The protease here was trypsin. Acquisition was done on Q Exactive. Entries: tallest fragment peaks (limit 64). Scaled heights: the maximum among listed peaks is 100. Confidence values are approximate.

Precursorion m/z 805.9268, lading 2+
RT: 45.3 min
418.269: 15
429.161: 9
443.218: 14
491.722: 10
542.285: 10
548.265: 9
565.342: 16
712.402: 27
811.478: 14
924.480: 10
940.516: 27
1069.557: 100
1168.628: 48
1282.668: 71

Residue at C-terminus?
Lysine, K.

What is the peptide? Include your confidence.
TNLNVEEVFFSIAK (confidence 0.99)

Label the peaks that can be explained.
y4 = 418.269; y5 = 565.342; y6 = 712.402; y7 = 811.478; y8 = 940.516; y9 = 1069.557; y10 = 1168.628; y11 = 1282.668; b4 = 443.218; b5 = 542.285